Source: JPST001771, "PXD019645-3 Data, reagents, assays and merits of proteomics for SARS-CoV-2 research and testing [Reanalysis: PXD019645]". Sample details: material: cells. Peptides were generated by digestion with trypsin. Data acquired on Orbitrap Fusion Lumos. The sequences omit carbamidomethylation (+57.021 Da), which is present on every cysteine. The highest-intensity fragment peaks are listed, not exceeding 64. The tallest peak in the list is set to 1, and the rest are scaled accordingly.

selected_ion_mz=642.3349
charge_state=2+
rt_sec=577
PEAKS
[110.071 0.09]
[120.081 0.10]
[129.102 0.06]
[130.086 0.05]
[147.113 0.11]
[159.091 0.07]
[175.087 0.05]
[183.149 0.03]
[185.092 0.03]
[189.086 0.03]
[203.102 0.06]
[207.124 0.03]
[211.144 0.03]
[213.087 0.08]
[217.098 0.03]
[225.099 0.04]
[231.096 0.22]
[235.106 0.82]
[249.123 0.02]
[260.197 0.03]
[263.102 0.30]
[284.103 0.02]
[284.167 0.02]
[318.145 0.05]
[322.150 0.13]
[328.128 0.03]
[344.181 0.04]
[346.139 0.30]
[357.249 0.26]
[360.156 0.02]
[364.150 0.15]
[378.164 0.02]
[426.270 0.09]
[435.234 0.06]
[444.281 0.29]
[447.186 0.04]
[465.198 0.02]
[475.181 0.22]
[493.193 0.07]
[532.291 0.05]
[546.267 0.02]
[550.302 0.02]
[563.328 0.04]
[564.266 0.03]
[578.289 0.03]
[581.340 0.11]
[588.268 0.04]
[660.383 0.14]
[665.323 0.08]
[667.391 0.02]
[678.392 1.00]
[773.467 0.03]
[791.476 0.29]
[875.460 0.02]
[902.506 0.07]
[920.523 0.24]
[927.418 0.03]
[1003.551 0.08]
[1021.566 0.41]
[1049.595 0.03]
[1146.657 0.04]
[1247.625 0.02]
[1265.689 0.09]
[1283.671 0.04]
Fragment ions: 147.11 y1, 260.20 y2, 357.25 y3, 444.28 y4, 581.34 y5, 678.39 y6, 791.48 y7, 920.52 y8, 1021.57 y9, 263.10 b2, 364.15 b3, 493.19 b4, 927.42 b8, 129.10 y1-H2O, 130.09 y1-NH3, 426.27 y4-H2O, 563.33 y5-H2O, 660.38 y6-H2O, 773.47 y7-H2O, 902.51 y8-H2O, 1003.55 y9-H2O, 346.14 b3-H2O, 475.18 b4-H2O, 588.27 b5-H2O, 235.11 a2, 465.20 a4, 183.15 LP-CO internal, 185.09 SP internal, 203.10 TE-CO internal, 211.14 LP internal, 213.09 TE-H2O internal, 225.10 HS internal, 231.10 TE internal, 249.12 FT internal, 322.15 PHS internal, 344.18 TEL internal, 360.16 FTE-H2O internal, 378.16 FTE internal, 435.23 LPHS internal, 110.07 imm(H), 120.08 imm(F)
Best candidate: DFTELPHSPLK
Confidence: very strong
Mods: none
Backbone bonds with an ion: 9 of 10
Measured neutral mass: 1282.655 Da
Order not fixed by the main ion series: D1-F2